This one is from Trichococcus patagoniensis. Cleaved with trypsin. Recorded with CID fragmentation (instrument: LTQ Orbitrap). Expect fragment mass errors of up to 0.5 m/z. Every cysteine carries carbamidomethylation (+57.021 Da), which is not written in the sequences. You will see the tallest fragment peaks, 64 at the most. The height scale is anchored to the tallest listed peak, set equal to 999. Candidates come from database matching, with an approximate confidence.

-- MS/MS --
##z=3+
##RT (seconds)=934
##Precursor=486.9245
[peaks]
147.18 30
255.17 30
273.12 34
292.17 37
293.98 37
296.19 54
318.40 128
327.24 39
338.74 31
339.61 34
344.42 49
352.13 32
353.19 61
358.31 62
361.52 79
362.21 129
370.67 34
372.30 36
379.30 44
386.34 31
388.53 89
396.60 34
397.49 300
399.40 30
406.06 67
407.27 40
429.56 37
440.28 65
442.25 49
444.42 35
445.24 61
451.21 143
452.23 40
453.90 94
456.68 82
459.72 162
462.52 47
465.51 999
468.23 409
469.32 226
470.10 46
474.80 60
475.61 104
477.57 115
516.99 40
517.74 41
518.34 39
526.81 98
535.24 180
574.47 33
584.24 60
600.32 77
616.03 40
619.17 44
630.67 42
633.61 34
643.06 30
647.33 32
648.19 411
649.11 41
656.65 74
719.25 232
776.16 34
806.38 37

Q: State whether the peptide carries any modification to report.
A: Yes. Modification(s): oxidation on M11.

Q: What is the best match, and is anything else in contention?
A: HKICNSALQLM(+15.99)K
Certainty: 99%

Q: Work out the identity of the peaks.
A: 293.98 y2, 535.24 y4, 648.19 y5, 719.25 y6, 806.38 y7, 526.81 b9^2, 453.90 b8-H2O^2, 397.49 b7-H2O^2 or b7-NH3^2, 649.11 y5 iso1

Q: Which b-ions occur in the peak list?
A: b9.